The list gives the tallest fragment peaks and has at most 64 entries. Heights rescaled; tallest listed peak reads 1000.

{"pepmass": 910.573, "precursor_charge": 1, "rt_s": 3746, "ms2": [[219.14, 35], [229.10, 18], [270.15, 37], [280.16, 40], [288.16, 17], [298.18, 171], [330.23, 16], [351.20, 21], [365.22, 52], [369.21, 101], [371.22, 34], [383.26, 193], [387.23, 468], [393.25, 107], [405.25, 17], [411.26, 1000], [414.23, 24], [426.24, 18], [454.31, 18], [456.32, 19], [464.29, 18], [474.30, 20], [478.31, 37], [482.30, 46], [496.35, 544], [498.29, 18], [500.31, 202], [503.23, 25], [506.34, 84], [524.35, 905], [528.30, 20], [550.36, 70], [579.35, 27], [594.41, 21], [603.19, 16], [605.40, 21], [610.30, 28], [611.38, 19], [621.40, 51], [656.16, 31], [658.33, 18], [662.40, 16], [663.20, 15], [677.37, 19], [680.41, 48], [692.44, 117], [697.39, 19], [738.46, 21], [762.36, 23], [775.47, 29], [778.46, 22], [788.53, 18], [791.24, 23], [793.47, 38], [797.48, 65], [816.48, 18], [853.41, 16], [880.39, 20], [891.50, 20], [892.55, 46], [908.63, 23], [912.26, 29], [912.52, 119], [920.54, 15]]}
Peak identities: 219.14 -> y2, 387.23 -> y4, 500.31 -> y5, 797.48 -> y8, 298.18 -> b3, 411.26 -> b4, 524.35 -> b5, 621.40 -> b6, 692.44 -> b7, 793.47 -> b8, 369.21 -> y4-18, 482.30 -> y5-18, 393.25 -> b4-18, 506.34 -> b5-18, 775.47 -> b8-18, 383.26 -> a4, 496.35 -> a5, 892.55 -> precursor-18, 270.15 -> int. PAT, 579.35 -> int. PSLLPA
Leading candidate: IPSLLPATV [99%]
Share of listed intensity explained: 79%; Cleavages seen: 7 of 8; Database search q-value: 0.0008; From protein: Liprin-beta-1 (PPFIBP1, Q86W92); Species: Homo sapiens; Neutral mass: 909.566 Da

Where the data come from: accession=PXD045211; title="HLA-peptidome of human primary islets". Biological source: Homo sapiens. Experimental condition: material: pancreatic islets; clinical group: non-diabetic donor; treatment: none (untreated); extract: HLA class I-bound peptides (W6/32 immunoprecipitation). No protease step here; the peptides were measured undigested. Measurements were performed with timsTOF SCP as the instrument.